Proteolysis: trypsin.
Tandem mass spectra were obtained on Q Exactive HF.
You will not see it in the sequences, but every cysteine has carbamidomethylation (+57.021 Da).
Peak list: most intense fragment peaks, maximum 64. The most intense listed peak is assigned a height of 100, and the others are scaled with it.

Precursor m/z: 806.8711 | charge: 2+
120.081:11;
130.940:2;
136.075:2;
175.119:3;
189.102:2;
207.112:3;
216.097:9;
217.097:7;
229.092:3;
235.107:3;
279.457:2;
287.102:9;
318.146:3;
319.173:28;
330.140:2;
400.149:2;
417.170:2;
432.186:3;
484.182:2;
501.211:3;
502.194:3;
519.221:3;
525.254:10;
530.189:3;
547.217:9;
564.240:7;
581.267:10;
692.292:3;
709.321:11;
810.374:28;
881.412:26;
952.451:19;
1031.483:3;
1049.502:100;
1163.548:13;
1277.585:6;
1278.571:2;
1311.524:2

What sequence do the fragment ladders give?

Neutral precursor mass: 1611.728 Da, from m/z 806.8711 at charge 2+.

We read the y series from the C-terminus, starting from water plus a proton (19.018):
y1 175.119: +156.101 = R
y3 319.173: +144.054 = possibly G + S
y5 581.267: +262.094 = possibly D + F, or M + M
y6 709.321: +128.054 = Q
y7 810.374: +101.053 = T
y8 881.412: +71.038 = A
y9 952.451: +71.039 = A
y10 1049.502: +97.051 = P
y11 1163.548: +114.046 = N
y12 1277.585: +114.037 = N
From: last y ion; to: whole peptide (MH+); difference: 335.15 = a gap that this step does not resolve

From the N-terminus, the b series, with one proton (1.007) as its origin:
b2 235.107: +234.100 = possibly A + Y, or F + S, or H + P
b ion 564.240: +329.133 = a gap that this step does not resolve

b 235.107 plus y 1277.585 differs from the neutral mass plus two protons by 101.05 = T

Partial sequence: [234.100 Da]TNNPAATQ[262.094 Da][144.054 Da]R.

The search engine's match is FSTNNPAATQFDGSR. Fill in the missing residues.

The gap of 234.100 is FS, calculated 234.100.
The gap of 262.094 is FD, calculated 262.095.
The gap of 144.054 is GS, calculated 144.053.
Peptide mass: 1611.728 Da (calculated).

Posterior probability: 0.99
Annotated peaks:
120.081	imm. F
175.119	y1
207.112	a2
216.097	int TN
217.097	b2-H2O
229.092	int NN
235.107	b2
318.146	b3-H2O
319.173	y3
330.140	int TNN
417.170	y4-NH3
432.186	b4-H2O
525.254	y10 2+
547.217	b5-NH3
564.240	b5
581.267	y5
709.321	y6
810.374	y7
881.412	y8
952.451	y9
1031.483	y10-H2O
1049.502	y10
1163.548	y11
1277.585	y12